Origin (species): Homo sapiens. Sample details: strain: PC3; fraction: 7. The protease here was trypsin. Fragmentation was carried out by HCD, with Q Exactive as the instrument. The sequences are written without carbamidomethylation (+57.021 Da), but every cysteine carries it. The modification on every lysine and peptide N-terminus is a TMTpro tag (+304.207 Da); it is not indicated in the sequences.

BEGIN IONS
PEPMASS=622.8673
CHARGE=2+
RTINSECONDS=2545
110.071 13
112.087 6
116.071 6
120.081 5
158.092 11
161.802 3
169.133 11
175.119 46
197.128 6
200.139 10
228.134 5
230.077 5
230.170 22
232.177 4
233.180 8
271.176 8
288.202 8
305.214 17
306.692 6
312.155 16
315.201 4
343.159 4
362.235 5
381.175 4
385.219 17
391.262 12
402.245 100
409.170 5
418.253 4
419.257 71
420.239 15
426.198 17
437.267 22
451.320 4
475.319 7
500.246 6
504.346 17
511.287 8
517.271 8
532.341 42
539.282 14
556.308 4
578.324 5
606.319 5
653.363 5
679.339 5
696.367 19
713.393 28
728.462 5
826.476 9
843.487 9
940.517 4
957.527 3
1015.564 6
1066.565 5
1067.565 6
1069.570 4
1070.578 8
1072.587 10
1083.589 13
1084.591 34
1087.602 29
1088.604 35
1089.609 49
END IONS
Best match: NIPVDNLR
Estimated confidence: firm
PTMs: only the fixed ones | Molecular formula: C48[13C]7H94N14[15N]2O16 | Precursor mass error: -0.7 ppm | Bonds covered: 6 of 7 | Species: Homo sapiens | Precursor neutral mass: 1243.720 Da | Residues whose order the peaks leave open: P3-V4
Peak annotations:
* 175.119 = y(1)+ +R
* 288.202 = y(2)+ +L
* 402.245 = y(3)+ +N
* 517.271 = y(4)+ +D
* 713.393 = y(6)+ +PV
* 826.476 = y(7)+ +I
* 419.257 = b(1)+ +N
* 532.341 = b(2)+ +I
* 728.462 = b(4)+ +PV
* 843.487 = b(5)+ +D
* 957.527 = b(6)+ +N
* 158.092 = y(1)-NH3+
* 271.176 = y(2)-NH3+
* 385.219 = y(3)-NH3+
* 500.246 = y(4)-NH3+
* 696.367 = y(6)-NH3+
* 391.262 = a(1)+
* 504.346 = a(2)+
* 169.133 = internal-PV-CO
* 197.128 = internal-PV
* 200.139 = internal-NL-CO
* 228.134 = internal-NL
* 230.077 = internal-DN
* 312.155 = internal-PVD
* 343.159 = internal-DNL
* 426.198 = internal-PVDN
* 539.282 = internal-PVDNL
* 112.087 = imm. R-NH3
* 305.214 = cleaved tag